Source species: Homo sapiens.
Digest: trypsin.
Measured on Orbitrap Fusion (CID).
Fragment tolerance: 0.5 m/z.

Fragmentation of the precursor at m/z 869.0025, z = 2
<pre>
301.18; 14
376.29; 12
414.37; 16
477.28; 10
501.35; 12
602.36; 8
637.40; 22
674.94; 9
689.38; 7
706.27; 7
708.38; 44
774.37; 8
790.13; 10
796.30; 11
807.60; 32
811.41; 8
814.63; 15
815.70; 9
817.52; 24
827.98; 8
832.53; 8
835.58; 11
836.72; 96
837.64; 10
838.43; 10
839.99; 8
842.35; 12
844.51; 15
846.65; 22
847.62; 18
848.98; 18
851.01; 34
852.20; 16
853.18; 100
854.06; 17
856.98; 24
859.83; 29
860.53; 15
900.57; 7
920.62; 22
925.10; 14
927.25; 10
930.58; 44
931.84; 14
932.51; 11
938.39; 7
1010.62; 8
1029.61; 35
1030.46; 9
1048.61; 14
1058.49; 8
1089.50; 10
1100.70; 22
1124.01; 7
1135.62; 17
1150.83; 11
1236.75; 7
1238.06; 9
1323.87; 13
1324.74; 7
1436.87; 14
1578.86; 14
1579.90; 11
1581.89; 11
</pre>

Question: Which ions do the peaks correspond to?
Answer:
ion	m/z
b1	301.18
y1	376.29
b2	414.37
y2	477.28
b3	501.35
b4	602.36
y3	637.40
b5	689.38
y4	708.38
y5	807.60
b6	817.52
y6	920.62
b7	930.58
b8	1029.61
b8 13C	1030.46
y7	1048.61
b9	1100.70
y8	1135.62
y9	1236.75
y10	1323.87
y10 13C	1324.74
y11	1436.87

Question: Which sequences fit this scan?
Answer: (+229.16)-ALSTSQLVAC(+57.02)TK(+229.16), probability 99%

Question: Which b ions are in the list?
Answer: b1, b2, b3, b4, b5, b6, b7, b8 and b9.

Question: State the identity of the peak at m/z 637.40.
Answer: m/z 637.40 is identified as y3, representing the last 3 residues (CTK), charge 1+.

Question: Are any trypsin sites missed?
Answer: No missed sites.

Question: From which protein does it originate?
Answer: Talin-1 (TLN1, Q9Y490), residues 710 to 721.